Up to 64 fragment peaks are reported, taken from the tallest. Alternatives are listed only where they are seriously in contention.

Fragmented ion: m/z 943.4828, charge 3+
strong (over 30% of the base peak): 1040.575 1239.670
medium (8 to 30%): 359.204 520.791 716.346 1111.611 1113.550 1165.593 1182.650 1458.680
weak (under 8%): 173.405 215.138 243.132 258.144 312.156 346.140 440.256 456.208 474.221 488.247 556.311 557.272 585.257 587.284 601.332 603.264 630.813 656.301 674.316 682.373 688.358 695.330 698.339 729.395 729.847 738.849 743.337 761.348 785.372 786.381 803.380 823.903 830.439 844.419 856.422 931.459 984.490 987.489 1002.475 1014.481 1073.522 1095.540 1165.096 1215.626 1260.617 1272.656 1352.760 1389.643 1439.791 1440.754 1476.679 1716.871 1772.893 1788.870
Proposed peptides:
- EISSGEISPNVFESIGAAPITQLEPSR, secure
Calculated monoisotopic mass: 2827.4240 Da | Error: +0.9 ppm | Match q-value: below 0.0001 | Protein: Molybdate ABC transporter periplasmic substrate-binding protein (FEAC_29540, A0A0D8FQA8) | Neutral mass: 2827.427 Da
Peak annotations:
359.204: y(3) +PSR
488.247: y(4) +E
601.332: y(5) +L
729.395: y(6) +Q
830.439: y(7) +T
1040.575: y(9) +PI
520.791: y(9)^2
1111.611: y(10) +A
556.311: y(10)^2
1182.650: y(11) +A
1239.670: y(12) +G
1352.760: y(13) +I
1439.791: y(14) +S
243.132: b(2) +EI
474.221: b(5) +SSG
603.264: b(6) +E
716.346: b(7) +I
803.380: b(8) +S
1014.481: b(10) +PN
1113.550: b(11) +V
1260.617: b(12) +F
1389.643: b(13) +E
1476.679: b(14) +S
1788.870: b(18)
312.156: b(3)-H2O
456.208: b(5)-H2O
585.257: b(6)-H2O
698.339: b(7)-H2O
785.372: b(8)-H2O
1095.540: b(11)-H2O
1458.680: b(14)-H2O
215.138: a(2)
258.144: internal SIG
587.284: internal PNVFE
674.316: internal PNVFES

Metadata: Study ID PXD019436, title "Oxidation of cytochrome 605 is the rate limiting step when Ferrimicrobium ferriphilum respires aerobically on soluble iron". The analysed material came from Ferrimicrobium acidiphilum DSM 19497. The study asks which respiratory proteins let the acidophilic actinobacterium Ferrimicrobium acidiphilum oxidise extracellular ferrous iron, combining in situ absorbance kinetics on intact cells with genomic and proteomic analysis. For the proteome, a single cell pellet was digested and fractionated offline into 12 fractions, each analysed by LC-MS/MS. Conditions of this sample: strain: DSM 19497; material: cells. Proteins were digested with trypsin. Fragmentation was carried out by HCD, with Orbitrap Fusion as the instrument.